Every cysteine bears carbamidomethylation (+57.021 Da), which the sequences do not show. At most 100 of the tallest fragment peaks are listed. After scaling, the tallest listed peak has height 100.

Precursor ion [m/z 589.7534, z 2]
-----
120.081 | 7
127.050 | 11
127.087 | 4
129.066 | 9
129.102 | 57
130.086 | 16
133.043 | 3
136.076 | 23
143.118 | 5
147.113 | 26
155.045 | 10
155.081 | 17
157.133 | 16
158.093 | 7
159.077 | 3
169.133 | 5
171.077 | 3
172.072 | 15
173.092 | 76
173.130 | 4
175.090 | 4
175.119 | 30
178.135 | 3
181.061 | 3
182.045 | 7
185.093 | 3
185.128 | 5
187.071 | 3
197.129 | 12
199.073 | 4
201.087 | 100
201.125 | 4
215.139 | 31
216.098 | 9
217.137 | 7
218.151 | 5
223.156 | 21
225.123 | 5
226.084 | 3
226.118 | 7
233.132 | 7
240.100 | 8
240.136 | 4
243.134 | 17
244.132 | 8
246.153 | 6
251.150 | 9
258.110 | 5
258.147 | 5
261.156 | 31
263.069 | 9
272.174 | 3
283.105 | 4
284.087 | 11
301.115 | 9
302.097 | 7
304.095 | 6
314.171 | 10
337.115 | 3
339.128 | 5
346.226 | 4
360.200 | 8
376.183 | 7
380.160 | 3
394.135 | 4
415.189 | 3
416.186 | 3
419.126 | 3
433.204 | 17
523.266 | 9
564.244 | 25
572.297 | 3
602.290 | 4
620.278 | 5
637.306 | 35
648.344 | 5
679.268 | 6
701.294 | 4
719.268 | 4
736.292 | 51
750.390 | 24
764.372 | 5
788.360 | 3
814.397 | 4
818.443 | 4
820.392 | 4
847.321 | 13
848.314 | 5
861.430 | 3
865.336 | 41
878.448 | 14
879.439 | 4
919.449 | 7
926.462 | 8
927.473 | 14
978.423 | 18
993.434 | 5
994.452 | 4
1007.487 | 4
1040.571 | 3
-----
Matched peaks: 147.113 (y(1)), 261.156 (y(2)), 376.183 (y(3)), 433.204 (y(4)), 564.244 (y(5)), 679.268 (y(6)), 736.292 (y(7)), 865.336 (y(8)), 978.423 (y(9)), 201.087 (b(2)), 314.171 (b(3)), 129.102 (y(1)-H2O), 130.086 (y(1)-NH3), 244.132 (y(2)-NH3), 415.189 (y(4)-H2O), 719.268 (y(7)-NH3), 847.321 (y(8)-H2O), 848.314 (y(8)-NH3), 173.092 (a(2)), 159.077 (int(EG-CO)), 187.071 (int(EG)), 215.139 (int(EI-CO)), 225.123 (int(EI-H2O)), 243.134 (int(EI)), 284.087 (int(EGD-H2O)), 302.097 (int(EGD)), 304.095 (int(GDM)), 419.126 (int(DMGD))
Suggested sequence: AEIEGDMGDNK
Probability: 99%
Molecular formula: C46H75N13O21S
Error: +0.1 ppm
Intensity explained: 53%
Bond coverage: 9 of 10
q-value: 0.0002
Observed mass: 1177.492 Da

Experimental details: The sample was digested using trypsin. The spectra come from Q Exactive HF, and fragmentation was by HCD.